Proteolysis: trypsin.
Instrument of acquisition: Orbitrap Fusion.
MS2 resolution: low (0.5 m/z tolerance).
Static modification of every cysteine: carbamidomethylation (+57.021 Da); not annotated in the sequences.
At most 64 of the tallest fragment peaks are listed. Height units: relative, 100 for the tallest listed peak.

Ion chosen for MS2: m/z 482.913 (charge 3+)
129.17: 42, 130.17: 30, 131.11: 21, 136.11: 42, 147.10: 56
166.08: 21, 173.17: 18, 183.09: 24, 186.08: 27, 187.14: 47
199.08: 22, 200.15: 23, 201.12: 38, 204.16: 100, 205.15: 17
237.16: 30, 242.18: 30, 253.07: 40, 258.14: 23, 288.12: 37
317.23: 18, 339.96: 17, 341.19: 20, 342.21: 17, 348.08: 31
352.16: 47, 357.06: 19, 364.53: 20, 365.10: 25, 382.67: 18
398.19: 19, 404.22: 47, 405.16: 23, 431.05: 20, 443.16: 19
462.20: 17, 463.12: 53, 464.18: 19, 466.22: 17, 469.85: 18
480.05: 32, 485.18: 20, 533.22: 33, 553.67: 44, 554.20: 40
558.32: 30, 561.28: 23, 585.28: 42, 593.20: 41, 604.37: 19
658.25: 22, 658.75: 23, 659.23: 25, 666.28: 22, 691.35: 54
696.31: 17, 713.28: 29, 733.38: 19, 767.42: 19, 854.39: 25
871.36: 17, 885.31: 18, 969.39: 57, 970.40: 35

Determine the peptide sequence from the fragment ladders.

Precursor (3+) at m/z 482.913: neutral mass 1445.717 Da.

Start at 19.018 (water plus a proton) and follow the y series from the C-terminus:
y1 147.10: +128.08 = K/Q
y2 204.16: +57.06 = G
y3 317.23: +113.07 = L/I
y4 404.22: +86.99 = S
y5 533.22: +129.00 = E
y6 604.37: +71.15 = A
y7 691.35: +86.98 = S
y8 854.39: +163.04 = Y
y9 969.39: +115.00 = D
Interval from the last y ion to the full peptide (MH+): 477.33 = a gap, left open

b ions in order from the N-terminus, measured from a proton (1.007):
b2 242.18: +241.17 = possibly K/Q + L/I
b3 341.19: +99.01 = V
b5 593.20: +252.01 = possibly D + H

Across the two ladders, b 341.19 to the complement of y 969.39: 137.15 = H

Combined: <241.17>VHDYSAESLG(K/Q). These steps give only the mass of each gap. L = Leu or Ile.

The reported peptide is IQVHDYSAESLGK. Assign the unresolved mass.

IQ accounts for the 241.17 gap (calc. 241.143).
The whole peptide comes to 1445.715 Da, against 1445.717 measured.

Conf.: 99%
Ion assignments:
129.17,y1-18
136.11,immonium Y
147.10,y1
186.08,y2-18
204.16,y2
242.18,b2
317.23,y3
341.19,b3
404.22,y4
485.18,y9(2+)
533.22,y5
553.67,y10(2+)
593.20,b5
604.37,y6
691.35,y7
854.39,y8
969.39,y9
970.40,y9+i